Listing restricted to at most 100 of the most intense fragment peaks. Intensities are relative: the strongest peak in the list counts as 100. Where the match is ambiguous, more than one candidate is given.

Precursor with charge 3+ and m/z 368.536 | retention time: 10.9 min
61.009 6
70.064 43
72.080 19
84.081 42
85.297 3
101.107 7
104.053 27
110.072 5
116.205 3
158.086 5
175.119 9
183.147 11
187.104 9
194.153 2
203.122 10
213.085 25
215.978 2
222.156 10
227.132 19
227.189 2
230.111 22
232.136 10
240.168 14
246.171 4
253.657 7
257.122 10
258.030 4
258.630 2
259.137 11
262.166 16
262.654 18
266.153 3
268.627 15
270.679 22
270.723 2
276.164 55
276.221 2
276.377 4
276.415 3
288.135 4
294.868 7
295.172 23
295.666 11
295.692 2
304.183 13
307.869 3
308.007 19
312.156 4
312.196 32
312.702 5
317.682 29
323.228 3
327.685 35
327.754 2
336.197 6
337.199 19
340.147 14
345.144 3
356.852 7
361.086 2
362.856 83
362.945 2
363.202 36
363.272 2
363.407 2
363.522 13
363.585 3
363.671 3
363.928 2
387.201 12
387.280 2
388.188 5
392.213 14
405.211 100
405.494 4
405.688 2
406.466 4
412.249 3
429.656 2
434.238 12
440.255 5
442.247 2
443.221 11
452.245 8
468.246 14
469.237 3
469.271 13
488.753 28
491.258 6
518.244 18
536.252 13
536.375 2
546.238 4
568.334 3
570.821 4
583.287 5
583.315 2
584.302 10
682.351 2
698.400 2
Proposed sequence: KKPDVMETR
How sure: 85%
Not ruled out: another sequence or form [15%]
PTMs: none; Formula: C46H82N14O15S; Intensity explained: 42%; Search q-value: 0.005; Observed mass: 1102.586 Da; Order not shown by the fragments: K1-D4
Interpreted peaks:
ion	m/z
immonium P	70.064
immonium V	72.080
immonium K-NH3	84.081
a1	101.107
immonium M	104.053
y1	175.119
b2-NH3	240.168
y2-NH3	259.137
y4++	268.627
y2	276.164
int. PDV	312.156
prec-NH3+++	362.856
y3-H2O	387.201
y3-NH3	388.188
y3	405.211
b4-NH3	452.245
b4	469.271
y4-H2O	518.244
y4	536.252
b5	568.334
b6-NH3	682.351

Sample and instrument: Species sampled: Haloferax mediterranei ATCC 33500. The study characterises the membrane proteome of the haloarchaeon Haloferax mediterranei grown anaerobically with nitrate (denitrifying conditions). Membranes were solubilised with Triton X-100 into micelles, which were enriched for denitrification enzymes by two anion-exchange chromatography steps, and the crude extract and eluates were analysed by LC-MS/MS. Recorded for this sample: strain: R-4 (ATCC 33500); material: membrane fraction (detergent micelles); genotype: wild type; treatment: anaerobic with 50 mM nitrate (denitrifying); time: 6 days anaerobic incubation; medium: 20% salt water with 0.5% yeast extract; extract: Triton X-100 solubilised membrane proteins; method: reversed-phase peptide LC, positive ESI QTOF, Auto MS/MS. Peptides were generated by digestion with trypsin. Dissociation method: CID.